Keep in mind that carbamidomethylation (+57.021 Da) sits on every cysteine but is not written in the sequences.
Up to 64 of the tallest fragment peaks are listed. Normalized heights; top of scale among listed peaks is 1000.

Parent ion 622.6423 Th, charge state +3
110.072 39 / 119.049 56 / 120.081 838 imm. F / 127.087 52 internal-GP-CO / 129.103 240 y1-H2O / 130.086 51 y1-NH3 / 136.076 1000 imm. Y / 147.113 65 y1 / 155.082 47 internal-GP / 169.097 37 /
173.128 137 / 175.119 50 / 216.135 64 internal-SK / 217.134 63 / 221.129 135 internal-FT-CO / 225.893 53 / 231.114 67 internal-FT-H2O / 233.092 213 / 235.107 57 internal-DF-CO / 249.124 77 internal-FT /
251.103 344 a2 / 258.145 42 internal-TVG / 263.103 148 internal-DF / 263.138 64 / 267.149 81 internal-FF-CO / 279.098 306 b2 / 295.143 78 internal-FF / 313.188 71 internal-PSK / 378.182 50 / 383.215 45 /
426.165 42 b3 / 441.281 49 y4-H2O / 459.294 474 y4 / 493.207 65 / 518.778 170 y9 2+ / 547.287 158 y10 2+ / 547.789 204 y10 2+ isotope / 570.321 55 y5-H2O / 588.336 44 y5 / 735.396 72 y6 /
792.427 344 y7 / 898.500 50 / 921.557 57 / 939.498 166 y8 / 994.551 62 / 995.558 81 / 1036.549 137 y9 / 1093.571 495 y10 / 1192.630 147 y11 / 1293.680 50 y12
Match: YDFFTVGPFGFEPSKK (confidence 0.99)
PTMs: none
Mass error: +0.8 ppm
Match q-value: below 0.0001
Protein match: TTS protein (LOC101253046, A0A3Q7F4E3)
Position in protein: 225-240
Taxon: Solanum lycopersicum
Precursor neutral mass: 1864.905 Da

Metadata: The sample was obtained from Solanum lycopersicum. The sample: strain: Micro-Tom; material: stamens from 10 mm floral buds. The protein sample was treated with trypsin for digestion. The spectra were recorded on Q Exactive.